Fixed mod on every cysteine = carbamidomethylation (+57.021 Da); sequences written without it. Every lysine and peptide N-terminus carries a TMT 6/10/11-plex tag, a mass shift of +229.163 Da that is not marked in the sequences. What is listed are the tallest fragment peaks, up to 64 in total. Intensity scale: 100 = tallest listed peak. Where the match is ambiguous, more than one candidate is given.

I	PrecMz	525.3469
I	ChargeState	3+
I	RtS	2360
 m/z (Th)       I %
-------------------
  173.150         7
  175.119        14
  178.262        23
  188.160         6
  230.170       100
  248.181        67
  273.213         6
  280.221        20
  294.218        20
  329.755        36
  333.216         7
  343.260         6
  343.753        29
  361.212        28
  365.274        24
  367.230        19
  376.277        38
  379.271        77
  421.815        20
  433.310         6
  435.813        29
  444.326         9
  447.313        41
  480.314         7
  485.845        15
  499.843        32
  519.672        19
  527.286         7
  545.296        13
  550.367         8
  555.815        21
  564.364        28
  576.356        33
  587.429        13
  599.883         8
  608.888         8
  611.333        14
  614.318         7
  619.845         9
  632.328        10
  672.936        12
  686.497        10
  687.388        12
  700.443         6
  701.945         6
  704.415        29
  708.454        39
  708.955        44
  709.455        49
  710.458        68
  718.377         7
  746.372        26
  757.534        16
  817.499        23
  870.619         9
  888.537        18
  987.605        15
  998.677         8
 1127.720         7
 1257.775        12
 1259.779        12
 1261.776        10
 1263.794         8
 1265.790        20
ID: KVALQEAK (very strong)
Monoisotopic mass: 1573.0172 Da; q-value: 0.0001
Assignments: 230.170 intact tag, 294.218 b1^2, 343.753 b2^2, 376.277 y1, 379.271 b3^2, 435.813 b4^2, 447.313 y2, 499.843 b5^2, 519.672 parent-17^3, 564.364 b6^2, 576.356 y3, 587.429 b1, 599.883 b7^2, 686.497 b2, 687.388 y4-17, 704.415 y4, 757.534 b3, 817.499 y5, 870.619 b4, 888.537 y6, 987.605 y7, 998.677 b5, 1127.720 b6

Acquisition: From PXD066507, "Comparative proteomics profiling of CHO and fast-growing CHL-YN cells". Material from Cricetulus griseus was analysed. Experimental condition: tmt channels: CHO-K1-IgG cells, CHL-YN-IgG cells, lung tissue (triplicates); fraction: 24. The digest was prepared with trypsin. Peptides were fragmented with HCD and the spectra were recorded on Orbitrap Fusion Lumos.